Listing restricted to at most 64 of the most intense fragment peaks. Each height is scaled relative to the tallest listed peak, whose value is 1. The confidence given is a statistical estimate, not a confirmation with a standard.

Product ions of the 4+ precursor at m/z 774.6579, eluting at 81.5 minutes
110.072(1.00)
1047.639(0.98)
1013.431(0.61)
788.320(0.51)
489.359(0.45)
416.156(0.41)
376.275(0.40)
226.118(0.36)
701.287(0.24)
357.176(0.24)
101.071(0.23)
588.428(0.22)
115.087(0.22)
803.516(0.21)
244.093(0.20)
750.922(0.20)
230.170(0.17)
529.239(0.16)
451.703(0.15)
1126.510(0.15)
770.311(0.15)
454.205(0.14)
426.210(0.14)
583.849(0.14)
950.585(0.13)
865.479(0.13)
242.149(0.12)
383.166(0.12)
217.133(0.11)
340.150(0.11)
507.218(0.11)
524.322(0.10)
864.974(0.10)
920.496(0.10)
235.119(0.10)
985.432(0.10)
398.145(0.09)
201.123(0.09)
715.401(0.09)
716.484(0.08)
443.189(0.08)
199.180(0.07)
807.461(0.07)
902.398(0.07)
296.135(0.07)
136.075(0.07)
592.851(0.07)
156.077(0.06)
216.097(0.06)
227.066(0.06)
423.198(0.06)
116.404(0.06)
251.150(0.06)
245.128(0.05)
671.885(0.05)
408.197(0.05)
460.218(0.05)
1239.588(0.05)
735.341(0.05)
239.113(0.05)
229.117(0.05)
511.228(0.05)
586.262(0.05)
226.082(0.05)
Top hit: YDHLGDSPQILQDIASGTHPFSQVLK[TMT6plex] 99%
Error: +3.2 ppm
Explained intensity: 89%
From protein: NADH-ubiquinone oxidoreductase 75 kDa subunit, mitochondrial (NDUFS1, G1T359)
Protein positions: 442-467
Observed mass: 3094.602 Da
Peak identities:
110.072(1.00) (Imm-H)
1047.639(0.98) (y7)
1013.431(0.61) (b9)
788.320(0.51) (b7)
489.359(0.45) (y2)
416.156(0.41) (b3)
376.275(0.40) (y1)
226.118(0.36) (internal PQ)
701.287(0.24) (b6)
357.176(0.24) (internal LQD)
101.071(0.23) (Imm-Q)
588.428(0.22) (y3)
115.087(0.22) (none)
803.516(0.21) (y5)
244.093(0.20) (internal QD)
750.922(0.20) (y12^2)
230.170(0.17) (whole tag)
529.239(0.16) (b4)
451.703(0.15) (none)
1126.510(0.15) (b10)
770.311(0.15) (b7-H2O)
454.205(0.14) (none)
426.210(0.14) (none)
583.849(0.14) (y8-H2O^2)
950.585(0.13) (y6)
865.479(0.13) (y14^2 M+1)
242.149(0.12) (internal QI)
383.166(0.12) (internal SGTH)
217.133(0.11) (internal PF-CO)
340.150(0.11) (none)
507.218(0.11) (b9^2)
524.322(0.10) (y7^2)
864.974(0.10) (y14^2)
920.496(0.10) (y15-NH3^2)
235.119(0.10) (internal HP)
985.432(0.10) (a9)
398.145(0.09) (b3-H2O)
201.123(0.09) (internal DI-CO)
715.401(0.09) (y11^2)
716.484(0.08) (y4)
443.189(0.08) (b8^2)
199.180(0.07) (none)
807.461(0.07) (y13^2)
902.398(0.07) (none)
296.135(0.07) (internal GTH)
136.075(0.07) (Imm-Y)
592.851(0.07) (y8^2)
156.077(0.06) (none)
216.097(0.06) (internal SQ)
227.066(0.06) (none)
423.198(0.06) (internal DHLG)
116.404(0.06) (none)
251.150(0.06) (internal HL)
245.128(0.05) (internal PF)
671.885(0.05) (y10^2)
408.197(0.05) (none)
460.218(0.05) (internal PFSQ)
1239.588(0.05) (b11)
735.341(0.05) (none)
239.113(0.05) (internal TH)
229.117(0.05) (internal DI)
511.228(0.05) (b4-H2O)
586.262(0.05) (b5)
226.082(0.05) (none)

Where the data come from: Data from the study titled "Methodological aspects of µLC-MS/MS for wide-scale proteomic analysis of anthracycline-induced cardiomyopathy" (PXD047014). The sample was sourced from Oryctolagus cuniculus. The study tests whether microflow LC-MS/MS can replace nanoflow LC-MS/MS for deep TMT-based proteomics, applied to rabbit left ventricular myocardium from severe daunorubicin-induced cardiomyopathy. Three daunorubicin-treated and three saline control rabbits were TMT-labelled, pooled, and analysed after 1D or 2D (high-pH fractionation) separation. Experimental condition: strain: New Zealand White; material: left ventricular myocardium; tmt channels: daunorubicin-treated and saline control, 3 animals each. Protease used: trypsin. MS instrument: Q Exactive | fragmentation: HCD.